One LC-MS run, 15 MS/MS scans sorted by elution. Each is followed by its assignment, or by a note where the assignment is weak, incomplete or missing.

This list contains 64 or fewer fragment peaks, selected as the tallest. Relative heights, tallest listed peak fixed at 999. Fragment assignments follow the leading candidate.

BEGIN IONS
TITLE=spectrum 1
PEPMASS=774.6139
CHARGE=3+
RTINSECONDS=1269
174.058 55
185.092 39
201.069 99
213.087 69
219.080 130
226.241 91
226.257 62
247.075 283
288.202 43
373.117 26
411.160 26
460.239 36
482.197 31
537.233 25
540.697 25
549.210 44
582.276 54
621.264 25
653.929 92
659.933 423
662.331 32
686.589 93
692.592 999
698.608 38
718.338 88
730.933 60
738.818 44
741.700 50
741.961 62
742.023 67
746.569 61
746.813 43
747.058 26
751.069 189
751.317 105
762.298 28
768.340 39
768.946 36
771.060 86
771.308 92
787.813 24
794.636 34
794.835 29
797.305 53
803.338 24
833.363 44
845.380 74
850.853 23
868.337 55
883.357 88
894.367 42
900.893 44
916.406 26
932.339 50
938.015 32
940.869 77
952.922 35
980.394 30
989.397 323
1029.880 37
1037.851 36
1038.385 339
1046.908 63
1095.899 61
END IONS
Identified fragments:
m/z 219.080: a2
m/z 247.075: b2
m/z 373.117: internal PDC[Carbamidomethyl]
m/z 460.239: y7(2+)
m/z 582.276: y9(2+)
m/z 662.331: y5
m/z 692.592: y16(3+)
m/z 730.933: y17(3+)
m/z 738.818: y12-H3PO4(2+)
m/z 741.961: precursor-H3PO4(3+)
m/z 768.946: precursor-NH3(3+)
m/z 787.813: y12(2+)
m/z 803.338: y13-H3PO4(2+)
m/z 883.357: y14-H3PO4(2+)
m/z 932.339: y14(2+)
m/z 940.869: y15-H3PO4(2+)
m/z 989.397: y16-H3PO4(2+)
m/z 1029.880: y16-NH3(2+)
m/z 1038.385: y16(2+)
m/z 1046.908: y17-H3PO4(2+)
m/z 1095.899: y17(2+)
Match: MDPDC[Carbamidomethyl]ES[Phospho]EDEDEKEEKEK
Probability correct: 99%
Close rivals: none found
Elemental formula: C87H137N22O46PS2; Precursor mass error: -1.6 ppm

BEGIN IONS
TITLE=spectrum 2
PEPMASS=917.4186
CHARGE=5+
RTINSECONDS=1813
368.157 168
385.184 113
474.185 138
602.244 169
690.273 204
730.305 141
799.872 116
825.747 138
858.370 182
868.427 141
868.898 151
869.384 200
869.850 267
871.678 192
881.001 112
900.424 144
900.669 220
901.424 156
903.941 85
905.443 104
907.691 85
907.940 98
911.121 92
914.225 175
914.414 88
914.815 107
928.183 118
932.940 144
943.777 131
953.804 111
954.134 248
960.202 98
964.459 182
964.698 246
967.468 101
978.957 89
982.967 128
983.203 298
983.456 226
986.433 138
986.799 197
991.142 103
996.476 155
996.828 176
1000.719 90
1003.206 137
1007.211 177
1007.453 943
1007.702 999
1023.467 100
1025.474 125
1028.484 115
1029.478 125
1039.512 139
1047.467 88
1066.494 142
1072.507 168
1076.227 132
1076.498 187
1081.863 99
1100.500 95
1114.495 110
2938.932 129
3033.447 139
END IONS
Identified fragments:
m/z 474.185: b4
m/z 602.244: b5
m/z 730.305: b6
m/z 858.370: b7
m/z 943.777: y25(3+)
m/z 986.433: b8
m/z 1114.495: b9
Match: SEEQQQQQQQQQQQQQQQQRPPPSSTSSSVADNNRPPS[Phospho]R
Probability correct: 10%
Close rivals: SEEQQQQQQQQQQQQQQQQRPPPS[Phospho]STSSSVADNNRPPSR - 10%; SEEQQQQQQQQQQQQQQQQRPPPSS[Phospho]TSSSVADNNRPPSR - 10%; SEEQQQQQQQQQQQQQQQQRPPPSSTS[Phospho]SSVADNNRPPSR - 10%
Positional isomers that this scan does not fully resolve.

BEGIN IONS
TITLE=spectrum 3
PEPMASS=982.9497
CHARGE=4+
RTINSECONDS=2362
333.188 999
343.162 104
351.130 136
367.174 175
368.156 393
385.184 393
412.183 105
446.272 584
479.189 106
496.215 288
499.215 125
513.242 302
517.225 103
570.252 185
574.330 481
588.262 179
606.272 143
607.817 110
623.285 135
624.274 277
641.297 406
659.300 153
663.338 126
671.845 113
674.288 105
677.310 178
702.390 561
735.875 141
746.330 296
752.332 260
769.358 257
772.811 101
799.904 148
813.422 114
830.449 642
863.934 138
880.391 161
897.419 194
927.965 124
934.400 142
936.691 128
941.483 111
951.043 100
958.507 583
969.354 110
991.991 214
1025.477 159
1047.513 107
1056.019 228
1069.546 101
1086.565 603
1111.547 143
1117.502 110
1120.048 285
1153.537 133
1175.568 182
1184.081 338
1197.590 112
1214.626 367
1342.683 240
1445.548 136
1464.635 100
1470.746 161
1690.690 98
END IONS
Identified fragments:
m/z 333.188: y3
m/z 343.162: b4-H2O
m/z 385.184: internal QQQ
m/z 446.272: y4
m/z 513.242: internal QQQQ
m/z 517.225: b6-H2O
m/z 574.330: y5
m/z 588.262: b7-H2O
m/z 606.272: b7
m/z 607.817: y10(2+)
m/z 659.300: b8-H2O
m/z 663.338: y11-NH3(2+)
m/z 671.845: y11(2+)
m/z 677.310: b8
m/z 702.390: y6
m/z 735.875: y12(2+)
m/z 746.330: b9-H3PO4
m/z 799.904: y13(2+)
m/z 813.422: y7-NH3
m/z 830.449: y7
m/z 863.934: y14(2+)
m/z 927.965: y15(2+)
m/z 941.483: y8-NH3
m/z 958.507: y8
m/z 991.991: y16(2+)
m/z 1047.513: y17-NH3(2+)
m/z 1056.019: y17(2+)
m/z 1069.546: y9-NH3
m/z 1086.565: y9
m/z 1111.547: y18-NH3(2+)
m/z 1120.048: y18(2+)
m/z 1175.568: y19-NH3(2+)
m/z 1184.081: y19(2+)
m/z 1197.590: y10-NH3
m/z 1214.626: y10
m/z 1342.683: y11
m/z 1445.548: b16-H2O
m/z 1464.635: b17-H3PO4
m/z 1470.746: y12
m/z 1690.690: b18
Match: TASTSSAAS[Phospho]PSSSSSSVQQQQQQQQQQQQQQQLASR
Probability correct: 40%
Close rivals: TASTSSAASPSS[Phospho]SSSSVQQQQQQQQQQQQQQQLASR - 10%; TASTSSAASPSSS[Phospho]SSSVQQQQQQQQQQQQQQQLASR - 10%; TASTSSAASPSSSS[Phospho]SSVQQQQQQQQQQQQQQQLASR - 10%
Positional isomers that this scan does not fully resolve.

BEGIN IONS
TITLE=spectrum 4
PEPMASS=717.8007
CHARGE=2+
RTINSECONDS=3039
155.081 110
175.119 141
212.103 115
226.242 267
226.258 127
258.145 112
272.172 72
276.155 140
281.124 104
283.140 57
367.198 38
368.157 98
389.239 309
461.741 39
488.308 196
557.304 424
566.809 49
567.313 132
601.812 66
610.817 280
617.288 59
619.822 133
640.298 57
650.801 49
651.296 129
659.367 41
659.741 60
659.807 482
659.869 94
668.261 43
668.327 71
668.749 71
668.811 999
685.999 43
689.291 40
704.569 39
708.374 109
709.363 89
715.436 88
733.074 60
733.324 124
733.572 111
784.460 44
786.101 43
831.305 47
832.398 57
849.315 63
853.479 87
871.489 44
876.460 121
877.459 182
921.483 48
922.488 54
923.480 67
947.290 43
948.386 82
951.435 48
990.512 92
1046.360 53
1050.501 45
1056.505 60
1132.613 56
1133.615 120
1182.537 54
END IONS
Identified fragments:
m/z 155.081: b2
m/z 212.103: b3
m/z 258.145: y2-H2O
m/z 276.155: y2
m/z 281.124: b4-H3PO4
m/z 368.157: b5-H3PO4
m/z 389.239: y3
m/z 488.308: y4
m/z 640.298: y13-H3PO4(2+)
m/z 668.811: precursor-H3PO4(2+)
m/z 689.291: y13(2+)
m/z 715.436: y7
m/z 784.460: y8-H3PO4
m/z 849.315: b10-H3PO4
m/z 871.489: y9-H3PO4
m/z 947.290: b10
m/z 948.386: b11-H3PO4
m/z 1046.360: b11
m/z 1056.505: y10
m/z 1182.537: y12-H3PO4
Match: GPGS[Phospho]SSS[Phospho]GAVVLEK
Probability correct: 60%
Close rivals: GPGS[Phospho]SS[Phospho]SGAVVLEK - 20%; GPGSS[Phospho]SS[Phospho]GAVVLEK - 15%
Positional isomers that this scan does not fully resolve.

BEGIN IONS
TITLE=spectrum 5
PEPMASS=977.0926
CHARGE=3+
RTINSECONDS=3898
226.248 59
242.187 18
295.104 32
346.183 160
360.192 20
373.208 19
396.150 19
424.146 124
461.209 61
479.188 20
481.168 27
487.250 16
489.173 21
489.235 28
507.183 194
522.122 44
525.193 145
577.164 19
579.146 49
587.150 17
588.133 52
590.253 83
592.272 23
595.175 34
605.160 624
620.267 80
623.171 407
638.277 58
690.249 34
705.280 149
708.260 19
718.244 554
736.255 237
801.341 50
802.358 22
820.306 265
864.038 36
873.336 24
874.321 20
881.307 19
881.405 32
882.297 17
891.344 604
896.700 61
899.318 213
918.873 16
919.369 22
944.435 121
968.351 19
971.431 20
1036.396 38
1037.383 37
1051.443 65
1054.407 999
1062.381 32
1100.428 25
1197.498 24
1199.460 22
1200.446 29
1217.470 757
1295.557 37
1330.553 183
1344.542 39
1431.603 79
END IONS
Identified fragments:
m/z 242.187: b2
m/z 373.208: y3
m/z 487.250: y4
m/z 896.700: y23(3+)
m/z 899.318: y15-H2O(2+)
m/z 944.435: precursor-H3PO4(3+)
m/z 1051.443: y19-H3PO4(2+)
m/z 1100.428: y19(2+)
m/z 1197.498: y21-H3PO4(2+)
m/z 1295.557: y23-H3PO4(2+)
m/z 1344.542: y23(2+)
Match: KLPVYEPSLSEDEEDS[Phospho]GSERDNPEK
Probability correct: 15%
Close rivals: KLPVYEPSLSEDEEDSGS[Phospho]ERDNPEK - 15%; KLPVYEPS[Phospho]LSEDEEDSGSERDNPEK - 15%; KLPVYEPSLS[Phospho]EDEEDSGSERDNPEK - 10%
Positional isomers that this scan does not fully resolve.

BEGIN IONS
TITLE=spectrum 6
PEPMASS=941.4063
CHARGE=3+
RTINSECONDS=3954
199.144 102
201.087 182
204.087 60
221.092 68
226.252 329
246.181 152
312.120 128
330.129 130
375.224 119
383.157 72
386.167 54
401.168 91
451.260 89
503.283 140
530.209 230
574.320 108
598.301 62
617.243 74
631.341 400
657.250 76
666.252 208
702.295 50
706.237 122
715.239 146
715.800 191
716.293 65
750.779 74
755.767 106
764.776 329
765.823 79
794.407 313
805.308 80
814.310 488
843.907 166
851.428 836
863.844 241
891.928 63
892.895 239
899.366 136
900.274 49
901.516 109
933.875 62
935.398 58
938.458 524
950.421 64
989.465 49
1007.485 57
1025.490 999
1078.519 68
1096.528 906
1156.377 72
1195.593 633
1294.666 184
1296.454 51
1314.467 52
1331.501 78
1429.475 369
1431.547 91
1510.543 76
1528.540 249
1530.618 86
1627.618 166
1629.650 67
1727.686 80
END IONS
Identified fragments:
m/z 199.144: internal VV
m/z 201.087: b2
m/z 221.092: internal GY
m/z 246.181: y2
m/z 312.120: b3-H2O
m/z 330.129: b3
m/z 375.224: y3
m/z 383.157: b4-H2O
m/z 386.167: internal GAQE
m/z 401.168: b4
m/z 503.283: y4
m/z 530.209: b5
m/z 574.320: y5
m/z 598.301: y12(2+)
m/z 617.243: b6
m/z 631.341: y6
m/z 794.407: y7
m/z 851.428: y8
m/z 935.398: precursor-H2O(3+)
m/z 938.458: y9
m/z 1007.485: y10-H2O
m/z 1025.490: y10
m/z 1078.519: y11-H2O
m/z 1096.528: y11
m/z 1156.377: b13
m/z 1195.593: y12
m/z 1294.666: y13
m/z 1331.501: b16-H3PO4
m/z 1429.475: b16
m/z 1510.543: b17-H2O
m/z 1528.540: b17
m/z 1627.618: b18
Match: EAEAESGGGGS[Phospho]GSGTDVVVASSGYGAQEVK
Probability correct: 55%
Close rivals: EAEAESGGGGSGS[Phospho]GTDVVVASSGYGAQEVK - 25%; EAEAES[Phospho]GGGGSGSGTDVVVASSGYGAQEVK - 10%
Positional isomers that this scan does not fully resolve.

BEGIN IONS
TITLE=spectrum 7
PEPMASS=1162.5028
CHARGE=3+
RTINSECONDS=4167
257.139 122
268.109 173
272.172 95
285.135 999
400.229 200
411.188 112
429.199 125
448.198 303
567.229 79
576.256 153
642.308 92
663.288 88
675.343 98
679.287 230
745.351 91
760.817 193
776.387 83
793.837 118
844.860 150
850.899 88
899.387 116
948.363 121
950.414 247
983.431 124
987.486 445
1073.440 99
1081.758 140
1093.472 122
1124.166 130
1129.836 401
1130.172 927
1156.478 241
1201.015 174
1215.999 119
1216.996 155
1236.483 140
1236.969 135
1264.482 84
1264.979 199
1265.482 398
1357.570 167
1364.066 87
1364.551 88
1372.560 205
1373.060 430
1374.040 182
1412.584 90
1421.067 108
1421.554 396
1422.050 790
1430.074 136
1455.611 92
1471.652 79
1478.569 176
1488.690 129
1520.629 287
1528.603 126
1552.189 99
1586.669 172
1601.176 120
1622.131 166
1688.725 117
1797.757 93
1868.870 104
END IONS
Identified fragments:
m/z 257.139: a2
m/z 285.135: b2
m/z 448.198: b3
m/z 576.256: b4
m/z 663.288: b5
m/z 675.343: y9
m/z 679.287: b15(2+)
m/z 760.817: b16(2+)
m/z 776.387: y10
m/z 793.837: y17(2+)
m/z 844.860: b18(2+)
m/z 899.387: y19(2+)
m/z 950.414: b20(2+)
m/z 983.431: y21(2+)
m/z 987.486: y12
m/z 1129.836: precursor-H3PO4(3+)
m/z 1130.172: precursor-H3PO4(3+) isotope
m/z 1201.015: b25-H3PO4(2+)
m/z 1357.570: b15
m/z 1455.611: y33(2+)
m/z 1488.690: y17-H3PO4
m/z 1520.629: b16
m/z 1552.189: y35-H3PO4(2+)
m/z 1586.669: y17
m/z 1601.176: y35(2+)
m/z 1688.725: b18
m/z 1797.757: y19
Match: FHYQSGGSGGGGGAHYPAPNPGMFS[Phospho]PNTGGGGGTAAK
Probability correct: 90%
Close rivals: none found
Elemental formula: C147H210N45O51PS; Precursor mass error: +5.3 ppm

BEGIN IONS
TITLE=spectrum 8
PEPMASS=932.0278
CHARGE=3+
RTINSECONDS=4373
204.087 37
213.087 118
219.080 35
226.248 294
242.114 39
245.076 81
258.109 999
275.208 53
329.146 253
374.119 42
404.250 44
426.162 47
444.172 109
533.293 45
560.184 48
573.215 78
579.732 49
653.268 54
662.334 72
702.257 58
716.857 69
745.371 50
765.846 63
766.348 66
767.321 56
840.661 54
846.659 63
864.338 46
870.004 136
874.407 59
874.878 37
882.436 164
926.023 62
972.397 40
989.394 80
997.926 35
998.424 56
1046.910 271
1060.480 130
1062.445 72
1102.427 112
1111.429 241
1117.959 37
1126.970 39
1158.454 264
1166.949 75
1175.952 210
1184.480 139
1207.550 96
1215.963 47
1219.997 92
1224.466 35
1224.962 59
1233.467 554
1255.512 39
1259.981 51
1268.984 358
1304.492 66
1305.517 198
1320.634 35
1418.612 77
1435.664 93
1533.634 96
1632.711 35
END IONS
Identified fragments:
m/z 245.076: internal DE
m/z 258.109: b3
m/z 275.208: y2
m/z 329.146: b4
m/z 374.119: internal DEE
m/z 404.250: y3
m/z 426.162: b5-H2O
m/z 444.172: b5
m/z 533.293: y4
m/z 573.215: b6
m/z 579.732: y9(2+)
m/z 653.268: y10(2+)
m/z 662.334: y5
m/z 702.257: b7
m/z 745.371: y6-H3PO4
m/z 767.321: y12(2+)
m/z 870.004: y22(3+)
m/z 874.407: y7-H3PO4
m/z 926.023: precursor-H2O(3+)
m/z 972.397: y7
m/z 989.394: y16(2+)
m/z 997.926: y17-H3PO4(2+)
m/z 998.424: y17-H3PO4(2+) isotope
m/z 1046.910: y17(2+)
m/z 1060.480: y9-H3PO4
m/z 1062.445: y18-H3PO4(2+)
m/z 1102.427: y18-H2O(2+)
m/z 1111.429: y18(2+)
m/z 1126.970: y19-H3PO4(2+)
m/z 1158.454: y9
m/z 1166.949: y19-H2O(2+)
m/z 1175.952: y19(2+)
m/z 1184.480: y20-H3PO4(2+)
m/z 1207.550: y10-H3PO4
m/z 1219.997: y21-H3PO4(2+)
m/z 1224.466: y20-H2O(2+)
m/z 1224.962: y20-NH3(2+)
m/z 1233.467: y20(2+)
m/z 1255.512: y22-H3PO4(2+)
m/z 1259.981: y21-H2O(2+)
m/z 1268.984: y21(2+)
m/z 1304.492: y22(2+)
m/z 1305.517: y10
m/z 1320.634: y11-H3PO4
m/z 1418.612: y11
m/z 1435.664: y12-H3PO4
m/z 1533.634: y12
m/z 1632.711: y13
Match: DAAADEEDDDDVDLFGEET[Phospho]EEEKK
Probability correct: 99%
Close rivals: none found
Elemental formula: C110H165N26O57P; Precursor mass error: +2.4 ppm

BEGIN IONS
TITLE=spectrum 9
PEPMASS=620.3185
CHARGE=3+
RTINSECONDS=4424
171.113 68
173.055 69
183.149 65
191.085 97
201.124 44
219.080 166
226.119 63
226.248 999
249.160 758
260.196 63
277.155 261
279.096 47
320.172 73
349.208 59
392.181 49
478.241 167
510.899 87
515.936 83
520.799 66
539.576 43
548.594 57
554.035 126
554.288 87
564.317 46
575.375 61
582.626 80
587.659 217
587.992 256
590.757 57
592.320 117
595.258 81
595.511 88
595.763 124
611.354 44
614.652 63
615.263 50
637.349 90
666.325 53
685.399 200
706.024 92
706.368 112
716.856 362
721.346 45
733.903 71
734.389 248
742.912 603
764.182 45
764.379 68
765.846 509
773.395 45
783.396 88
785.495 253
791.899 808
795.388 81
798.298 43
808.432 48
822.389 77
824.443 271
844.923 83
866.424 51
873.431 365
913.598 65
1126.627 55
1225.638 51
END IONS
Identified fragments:
m/z 173.055: internal DG
m/z 249.160: a2
m/z 260.196: y2
m/z 277.155: b2
m/z 279.096: internal YD
m/z 392.181: b3
m/z 582.626: y15(3+)
m/z 587.659: precursor-H3PO4(3+)
m/z 587.992: precursor-H3PO4(3+) isotope
m/z 685.399: y13-H3PO4(2+)
m/z 734.389: y13(2+)
m/z 742.912: y14-H3PO4(2+)
m/z 785.495: y7
m/z 791.899: y14(2+)
m/z 824.443: y15-H3PO4(2+)
m/z 873.431: y15(2+)
m/z 913.598: y8
Match: LYDGSDS[Phospho]KKPLLMAIK
Probability correct: 55%
Close rivals: LYDGS[Phospho]DSKKPLLMAIK - 35%
Positional isomers that this scan does not fully resolve.

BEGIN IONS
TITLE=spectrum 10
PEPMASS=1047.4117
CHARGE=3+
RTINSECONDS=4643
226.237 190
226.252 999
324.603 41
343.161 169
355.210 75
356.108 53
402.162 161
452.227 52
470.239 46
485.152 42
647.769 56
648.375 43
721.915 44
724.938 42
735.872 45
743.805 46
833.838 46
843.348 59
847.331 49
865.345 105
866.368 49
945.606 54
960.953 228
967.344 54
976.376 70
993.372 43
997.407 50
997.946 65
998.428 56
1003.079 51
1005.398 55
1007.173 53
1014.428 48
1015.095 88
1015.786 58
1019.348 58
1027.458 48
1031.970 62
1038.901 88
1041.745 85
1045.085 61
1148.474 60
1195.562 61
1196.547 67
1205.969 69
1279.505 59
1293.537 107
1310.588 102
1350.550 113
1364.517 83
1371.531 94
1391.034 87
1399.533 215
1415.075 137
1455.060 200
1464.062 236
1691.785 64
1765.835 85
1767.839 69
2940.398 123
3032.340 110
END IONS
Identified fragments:
m/z 343.161: b3
m/z 355.210: y3
m/z 452.227: y4-H2O
m/z 470.239: y4
m/z 833.838: y14(2+)
m/z 847.331: y7-H2O
m/z 865.345: y7
m/z 976.376: y25(3+)
m/z 1041.745: precursor-NH3(3+)
m/z 1195.562: y11-H3PO4
m/z 1205.969: y20(2+)
m/z 1293.537: y11
m/z 1310.588: y12-H3PO4
m/z 1350.550: y24-H3PO4(2+)
m/z 1391.034: y24-NH3(2+)
m/z 1399.533: y24(2+)
m/z 1415.075: y25-H3PO4(2+)
m/z 1455.060: y25-H2O(2+)
m/z 1464.062: y25(2+)
Match: NVEGSNEDEEEEIEEDGEEIS[Phospho]EVDHAK
Probability correct: 90%
Close rivals: none found
Elemental formula: C122H187N32O63P; Precursor mass error: -0.6 ppm

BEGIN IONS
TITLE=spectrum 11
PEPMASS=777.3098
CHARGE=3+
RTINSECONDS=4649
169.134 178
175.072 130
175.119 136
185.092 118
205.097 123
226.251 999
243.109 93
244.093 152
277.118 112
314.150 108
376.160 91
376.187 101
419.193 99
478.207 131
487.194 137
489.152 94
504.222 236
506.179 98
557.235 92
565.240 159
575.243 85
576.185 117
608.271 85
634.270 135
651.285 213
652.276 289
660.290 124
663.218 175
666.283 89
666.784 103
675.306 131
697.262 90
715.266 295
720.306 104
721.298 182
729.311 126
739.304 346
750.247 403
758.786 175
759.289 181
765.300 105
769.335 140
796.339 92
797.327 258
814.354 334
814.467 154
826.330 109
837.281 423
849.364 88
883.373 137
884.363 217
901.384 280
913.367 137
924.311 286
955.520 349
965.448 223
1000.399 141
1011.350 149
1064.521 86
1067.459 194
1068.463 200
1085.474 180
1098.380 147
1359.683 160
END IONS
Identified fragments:
m/z 175.072: internal SS
m/z 175.119: y1
m/z 185.092: internal SP
m/z 205.097: b2
m/z 243.109: internal NQ
m/z 376.160: b4
m/z 419.193: internal SPSF
m/z 478.207: y4-H3PO4
m/z 487.194: b5-NH3
m/z 489.152: y3
m/z 504.222: b5
m/z 506.179: y9(2+)
m/z 565.240: y5-H3PO4
m/z 576.185: y4
m/z 634.270: b6-NH3
m/z 651.285: b6
m/z 652.276: y6-H3PO4
m/z 663.218: y5
m/z 666.283: y13-H3PO4(2+)
m/z 666.784: y13-H3PO4(2+) isotope
m/z 715.266: y13(2+)
m/z 739.304: y7-H3PO4
m/z 750.247: y6
m/z 758.786: y14(2+)
m/z 759.289: y14(2+) isotope
m/z 796.339: b7-H2O
m/z 797.327: b7-NH3
m/z 814.354: b7
m/z 826.330: y8-H3PO4
m/z 837.281: y7
m/z 883.373: b8-H2O
m/z 884.363: b8-NH3
m/z 901.384: b8
m/z 913.367: y9-H3PO4
m/z 924.311: y8
m/z 1000.399: y10-H3PO4
m/z 1011.350: y9
m/z 1067.459: b10-H2O
m/z 1068.463: b10-H2O isotope
m/z 1085.474: b10
m/z 1098.380: y10
Match: FGGNQFYSPSFSSSSSSSS[Phospho]M[Oxidation]R
Probability correct: 90%
Close rivals: FGGNQFYSPSFSSSSSSS[Phospho]SM[Oxidation]R - 10%
Positional isomers that this scan does not fully resolve.
Elemental formula: C95H137N26O39PS; Precursor mass error: +3.5 ppm

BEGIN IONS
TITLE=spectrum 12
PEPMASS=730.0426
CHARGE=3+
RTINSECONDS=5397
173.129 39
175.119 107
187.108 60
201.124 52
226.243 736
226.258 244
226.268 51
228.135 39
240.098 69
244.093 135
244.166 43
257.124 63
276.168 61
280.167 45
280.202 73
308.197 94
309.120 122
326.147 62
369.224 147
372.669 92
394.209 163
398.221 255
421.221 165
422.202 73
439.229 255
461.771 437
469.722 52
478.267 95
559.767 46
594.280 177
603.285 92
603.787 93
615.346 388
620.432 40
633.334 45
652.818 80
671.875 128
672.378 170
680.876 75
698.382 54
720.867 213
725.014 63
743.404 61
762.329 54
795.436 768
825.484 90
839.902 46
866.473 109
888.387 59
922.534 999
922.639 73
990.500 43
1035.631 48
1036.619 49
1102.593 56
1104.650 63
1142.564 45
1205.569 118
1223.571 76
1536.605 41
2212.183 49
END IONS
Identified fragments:
m/z 175.119: y1
m/z 244.166: a3
m/z 369.224: y3
m/z 398.221: y7(2+)
m/z 698.382: y6
m/z 743.404: b8-H3PO4
m/z 795.436: y7
m/z 866.473: y8
m/z 1205.569: b12-H2O
m/z 1223.571: b12
Match: LAST[Phospho]PPPPPPTSVAPSLEPPR
Probability correct: 55%
Close rivals: LAS[Phospho]TPPPPPPTSVAPSLEPPR - 20%; LASTPPPPPPTS[Phospho]VAPSLEPPR - 10%
Positional isomers that this scan does not fully resolve.

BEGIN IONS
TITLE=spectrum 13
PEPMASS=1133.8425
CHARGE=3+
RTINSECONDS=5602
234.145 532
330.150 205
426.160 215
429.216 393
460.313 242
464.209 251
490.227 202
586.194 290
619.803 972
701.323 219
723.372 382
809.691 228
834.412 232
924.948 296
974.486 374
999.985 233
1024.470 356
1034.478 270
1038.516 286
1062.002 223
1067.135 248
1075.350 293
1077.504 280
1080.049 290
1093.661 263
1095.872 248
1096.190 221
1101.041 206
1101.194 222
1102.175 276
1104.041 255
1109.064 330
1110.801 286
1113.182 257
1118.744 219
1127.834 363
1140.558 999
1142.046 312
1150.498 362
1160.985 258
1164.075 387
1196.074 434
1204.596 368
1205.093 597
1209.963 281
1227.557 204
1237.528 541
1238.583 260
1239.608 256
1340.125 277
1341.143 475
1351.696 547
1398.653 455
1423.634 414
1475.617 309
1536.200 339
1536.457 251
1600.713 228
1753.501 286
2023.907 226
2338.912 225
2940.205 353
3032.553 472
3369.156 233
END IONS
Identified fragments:
m/z 234.145: y2
m/z 426.160: b4-H2O
m/z 460.313: y4
m/z 586.194: b5-H2O
m/z 924.948: y19(2+)
m/z 974.486: y20(2+)
m/z 1038.516: y21(2+)
m/z 1127.834: precursor-H2O(3+)
m/z 1140.558: y23(2+)
m/z 1160.985: b21(2+)
m/z 1196.074: y24-NH3(2+)
m/z 1204.596: y24(2+)
m/z 1205.093: y24(2+) isotope
m/z 1341.143: y26(2+)
m/z 1351.696: y15
m/z 1398.653: y27(2+)
m/z 2940.205: b28
Match: EAENC[Carbamidomethyl]DC[Carbamidomethyl]LQGFQVC[Carbamidomethyl]HSLGGGTGSGM[Oxidation]GTLLISK
Probability correct: 90%
Close rivals: none found
Elemental formula: C138H223N41O51S4; Precursor mass error: +1.7 ppm

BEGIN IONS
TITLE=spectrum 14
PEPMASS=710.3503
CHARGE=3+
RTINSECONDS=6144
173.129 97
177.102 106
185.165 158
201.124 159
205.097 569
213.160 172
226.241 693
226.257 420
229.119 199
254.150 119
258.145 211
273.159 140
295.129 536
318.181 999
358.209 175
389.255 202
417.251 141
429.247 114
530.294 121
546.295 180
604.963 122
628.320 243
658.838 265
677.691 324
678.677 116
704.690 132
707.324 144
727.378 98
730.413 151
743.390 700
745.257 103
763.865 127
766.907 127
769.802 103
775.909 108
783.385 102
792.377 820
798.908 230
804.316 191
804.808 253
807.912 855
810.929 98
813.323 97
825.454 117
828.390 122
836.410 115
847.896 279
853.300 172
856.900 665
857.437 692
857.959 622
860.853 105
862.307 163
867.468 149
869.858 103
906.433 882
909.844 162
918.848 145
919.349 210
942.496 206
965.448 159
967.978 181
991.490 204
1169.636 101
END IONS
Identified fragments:
m/z 173.129: internal TV-CO
m/z 177.102: a2
m/z 185.165: internal IV-CO
m/z 201.124: internal TV
m/z 205.097: b2
m/z 213.160: internal IV
m/z 229.119: internal VE
m/z 258.145: y2-NH3
m/z 318.181: b3
m/z 358.209: y3-H3PO4
m/z 389.255: a4
m/z 417.251: b4
m/z 429.247: y4-H3PO4
m/z 530.294: y5-H3PO4
m/z 546.295: b5
m/z 677.691: precursor-H3PO4(3+)
m/z 707.324: y12(2+)
m/z 730.413: y7-H3PO4
m/z 743.390: y14-H3PO4(2+)
m/z 763.865: y13(2+)
m/z 783.385: y14-H2O(2+)
m/z 792.377: y14(2+)
m/z 807.912: y15-H3PO4(2+)
m/z 828.390: y7
m/z 847.896: y15-H2O(2+)
m/z 856.900: y15(2+)
m/z 857.437: y16-H3PO4(2+)
m/z 867.468: y8-H3PO4
m/z 906.433: y16(2+)
m/z 942.496: y18-H3PO4(2+)
m/z 965.448: y8
m/z 991.490: y18(2+)
Match: FGIVEGLM[Oxidation]TTVHSITAT[Phospho]QK
Probability correct: 95%
Close rivals: none found
Elemental formula: C90H150N23O32PS; Precursor mass error: +0.7 ppm

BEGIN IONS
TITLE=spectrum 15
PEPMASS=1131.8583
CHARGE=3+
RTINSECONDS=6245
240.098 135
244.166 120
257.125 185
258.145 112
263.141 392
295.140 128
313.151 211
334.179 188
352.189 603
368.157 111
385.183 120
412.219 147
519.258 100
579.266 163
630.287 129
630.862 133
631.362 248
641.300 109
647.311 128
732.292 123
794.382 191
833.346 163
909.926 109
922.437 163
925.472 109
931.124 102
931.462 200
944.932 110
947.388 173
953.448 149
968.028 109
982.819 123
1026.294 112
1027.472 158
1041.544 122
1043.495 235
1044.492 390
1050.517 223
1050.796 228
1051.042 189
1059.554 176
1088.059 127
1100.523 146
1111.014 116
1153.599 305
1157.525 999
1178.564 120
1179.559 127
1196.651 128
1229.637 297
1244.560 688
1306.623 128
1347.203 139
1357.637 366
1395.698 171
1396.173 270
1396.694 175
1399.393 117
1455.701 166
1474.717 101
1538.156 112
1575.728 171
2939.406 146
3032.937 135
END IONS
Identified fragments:
m/z 244.166: y2
m/z 257.125: internal QQ
m/z 258.145: b3
m/z 385.183: internal QQQ
m/z 412.219: internal SPIN
m/z 519.258: b5
m/z 579.266: y10(2+)
m/z 630.287: b6-NH3
m/z 647.311: b6
m/z 732.292: y6
m/z 794.382: b7
m/z 833.346: y7
m/z 922.437: b8
m/z 931.462: y17-H3PO4(2+)
m/z 947.388: y8
m/z 1044.492: y18(2+)
m/z 1050.517: b9
m/z 1059.554: y10-H3PO4
m/z 1157.525: y10
m/z 1178.564: b10
m/z 1179.559: b10 isotope
m/z 1244.560: y11
m/z 1306.623: b11
m/z 1357.637: y12
m/z 1575.728: y14
Match: SAVFNQFQQQQQQQQSMLSPINTSFSS[Phospho]PK
Probability correct: 70%
Close rivals: SAVFNQFQQQQQQQQSMLSPINTSFS[Phospho]SPK - 20%; SAVFNQFQQQQQQQQSMLSPINTS[Phospho]FSSPK - 5%
Positional isomers that this scan does not fully resolve.

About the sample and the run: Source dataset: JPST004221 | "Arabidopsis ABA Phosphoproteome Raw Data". Organism: Arabidopsis thaliana. Phosphopeptides enriched by HAMMOC (hydroxy acid-modified metal oxide chromatography); label-free quantification by data-dependent acquisition on a Q Exactive. Sample conditions: strain: Col-0; genotype: wild type; material: root; treatment: abscisic acid (ABA); dose: 50 µM; time: 0 min; extract: phosphopeptide enrichment (HAMMOC). The protein sample was treated with trypsin for digestion. Tandem mass spectra were obtained on Q Exactive by means of HCD fragmentation.